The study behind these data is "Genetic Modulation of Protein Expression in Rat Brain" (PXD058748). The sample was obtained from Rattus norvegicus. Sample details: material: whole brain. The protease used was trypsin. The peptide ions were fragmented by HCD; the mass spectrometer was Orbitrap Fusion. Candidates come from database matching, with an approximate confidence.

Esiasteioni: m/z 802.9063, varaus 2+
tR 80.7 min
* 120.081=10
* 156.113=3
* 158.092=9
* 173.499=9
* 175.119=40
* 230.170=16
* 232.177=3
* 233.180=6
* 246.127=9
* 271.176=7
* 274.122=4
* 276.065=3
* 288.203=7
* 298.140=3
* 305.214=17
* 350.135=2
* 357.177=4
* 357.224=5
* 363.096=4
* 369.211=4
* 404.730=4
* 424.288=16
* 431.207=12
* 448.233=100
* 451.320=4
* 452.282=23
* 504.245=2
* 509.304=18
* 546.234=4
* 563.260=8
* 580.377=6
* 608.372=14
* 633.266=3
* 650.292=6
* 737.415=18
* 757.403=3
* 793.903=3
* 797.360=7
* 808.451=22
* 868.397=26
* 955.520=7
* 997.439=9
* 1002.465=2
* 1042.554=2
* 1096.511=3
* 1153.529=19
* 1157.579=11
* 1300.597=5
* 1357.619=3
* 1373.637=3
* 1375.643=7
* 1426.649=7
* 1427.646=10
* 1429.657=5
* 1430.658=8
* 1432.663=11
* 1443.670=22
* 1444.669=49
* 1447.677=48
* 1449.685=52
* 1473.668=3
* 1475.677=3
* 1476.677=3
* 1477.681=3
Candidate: (+304.21)-FGVEAFSDC(+57.02)LR (0.99)
Mods: a TMTpro tag on the N-terminus and carbamidomethylation on C9
Calculated monoisotopic mass: 1603.7989 Da
Matched intensity: 60%
Bond coverage: 10 of 10
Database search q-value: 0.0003
Protein match: D-beta-hydroxybutyrate dehydrogenase, mitochondrial (Bdh1, P29147)
Protein positions: 213-223
Residues whose order the peaks leave open: none
Fragment ions: 448.23 = y3, 175.12 = y1, 868.40 = y7, 452.28 = b1, 808.45 = b5, 1153.53 = y10, 737.42 = b4, 509.30 = b2, 305.21 = whole tag, 424.29 = a1, 608.37 = b3, 431.21 = y3-NH3, 1157.58 = b8, 120.08 = immonium F, 997.44 = y8, 246.13 = internal C(+57.02)L-CO, 158.09 = y1-NH3, 563.26 = y4, 271.18 = y2-NH3, 288.20 = y2, 955.52 = b6, 797.36 = y6, 580.38 = a3, 650.29 = y5, 363.10 = internal SDC(+57.02), 357.18 = internal GVEA, 274.12 = internal C(+57.02)L, 546.23 = y4-NH3, 276.07 = internal DC(+57.02), 1096.51 = y9, 793.90 = precursor-H2O^2, 633.27 = y5-NH3, 1042.55 = b7, 350.14 = internal FSD